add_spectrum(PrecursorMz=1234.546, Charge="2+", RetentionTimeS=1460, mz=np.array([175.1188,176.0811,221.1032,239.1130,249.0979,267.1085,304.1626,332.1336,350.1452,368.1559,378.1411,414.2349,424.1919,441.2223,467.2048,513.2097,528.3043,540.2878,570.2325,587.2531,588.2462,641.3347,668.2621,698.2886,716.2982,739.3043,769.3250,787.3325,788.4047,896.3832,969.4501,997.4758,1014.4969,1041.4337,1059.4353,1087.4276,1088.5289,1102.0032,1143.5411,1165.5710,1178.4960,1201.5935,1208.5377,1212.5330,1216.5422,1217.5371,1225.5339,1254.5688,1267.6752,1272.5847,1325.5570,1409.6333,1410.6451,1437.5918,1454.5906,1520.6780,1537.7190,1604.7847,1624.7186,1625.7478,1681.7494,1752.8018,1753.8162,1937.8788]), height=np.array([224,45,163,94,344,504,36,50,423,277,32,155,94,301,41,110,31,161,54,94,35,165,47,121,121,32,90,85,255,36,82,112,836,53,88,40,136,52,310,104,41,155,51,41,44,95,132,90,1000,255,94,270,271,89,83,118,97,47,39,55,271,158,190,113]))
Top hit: EHTYGQAGSQHEEPEFTVHER
Match confidence: 99%
Modifications: none
Chemical formula: C105H150N32O38
Bond coverage: 18 of 20
Source protein: Filaggrin-2 (FLG2, Q5D862)
Position in protein: 1596-1616
Organism: Homo sapiens
Measured neutral mass: 2467.077 Da
Matched peaks:
- 1014.50: y8
- 267.11: b2
- 350.15: b3-H2O
- 249.10: b2-H2O
- 1143.54: y9
- 441.22: y3
- 368.16: b3
- 1681.75: y14
- 1410.65: y11 isotope
- 1409.63: y11
- 788.40: y6
- 1272.58: y10
- 175.12: y1
- 1753.82: y15 isotope
- 641.33: y5
- 540.29: y4
- 1752.80: y15
- 1225.53: precursor-H2O++
- 698.29: b6-H2O
- 716.30: b6
- 1520.68: y12-NH3
- 1937.88: y17
- 997.48: y8-NH3
- 513.21: b4-H2O
- 1537.72: y12
- 424.19: y3-NH3
- 239.11: a2
- 1325.56: b12
- 769.33: b7-H2O
- 1254.57: y10-H2O
- 1437.59: b13-NH3
- 1059.44: b10
- 787.33: b7
- 1454.59: b13
- 969.45: y17++
- 570.23: b5-H2O
- 1041.43: b10-H2O
- 1178.50: b11-H2O
- 1624.72: y13
- 304.16: y2
- 588.25: b5

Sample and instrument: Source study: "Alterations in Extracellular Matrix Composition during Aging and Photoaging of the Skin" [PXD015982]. Sample origin: Homo sapiens. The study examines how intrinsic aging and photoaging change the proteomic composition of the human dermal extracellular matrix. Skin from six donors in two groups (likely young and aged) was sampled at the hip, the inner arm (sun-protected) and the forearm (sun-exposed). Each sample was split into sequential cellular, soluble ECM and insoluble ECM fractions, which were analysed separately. Recorded for this sample: material: skin, hip. The peptides result from digestion with trypsin. Acquisition instrument: LTQ Orbitrap Velos.